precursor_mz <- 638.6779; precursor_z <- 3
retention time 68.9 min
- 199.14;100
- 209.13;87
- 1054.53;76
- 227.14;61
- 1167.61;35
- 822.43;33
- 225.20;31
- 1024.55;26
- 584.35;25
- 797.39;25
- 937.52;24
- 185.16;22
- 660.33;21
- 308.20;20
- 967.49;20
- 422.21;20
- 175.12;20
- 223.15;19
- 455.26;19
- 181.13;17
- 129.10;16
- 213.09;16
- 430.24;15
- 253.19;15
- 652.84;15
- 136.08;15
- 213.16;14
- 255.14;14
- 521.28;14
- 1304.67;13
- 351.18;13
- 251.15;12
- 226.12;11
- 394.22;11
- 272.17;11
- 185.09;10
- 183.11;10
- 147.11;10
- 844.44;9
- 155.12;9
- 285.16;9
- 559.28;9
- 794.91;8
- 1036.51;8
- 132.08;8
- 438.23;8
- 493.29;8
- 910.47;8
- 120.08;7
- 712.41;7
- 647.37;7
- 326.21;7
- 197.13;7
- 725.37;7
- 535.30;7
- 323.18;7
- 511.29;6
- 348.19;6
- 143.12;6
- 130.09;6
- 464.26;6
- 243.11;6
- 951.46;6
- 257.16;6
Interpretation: (+26)-VTVAGGVHISGLHTESAPR
Probability correct: 90%
Lower-ranked matches: -
Calculated mass: 1913.0119 Da; Matched intensity: 57%; Cleavages seen: 14 of 18; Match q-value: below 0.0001; Neutral mass: 1913.012 Da
Peaks accounted for: y_1 175.12, y_2 272.17, y_4 430.24, y_5 559.28, y_6 660.33, y_7 797.39, y_8 910.47, y_9 967.49, y_10 1054.53, y_11 1167.61, y_12 1304.67, y_12++ 652.84, y_16++ 794.91, y_17++ 844.44, b_2 227.14, b_3 326.21, b_6 511.29, y_2-NH3 255.14, y_10-H2O 1036.51, b_2-H2O 209.13, b_3-H2O 308.20, a_2 199.14, HI-CO internal 223.15, HI internal 251.15, VAGG internal 285.16, GGVH internal 351.18

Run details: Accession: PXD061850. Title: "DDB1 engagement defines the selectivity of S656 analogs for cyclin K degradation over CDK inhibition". Sample species: Homo sapiens. Conditions of this sample: strain: OCI-AML5; material: cells. Protein cleavage by trypsin. Precursors were fragmented using HCD; instrument: Q Exactive HF.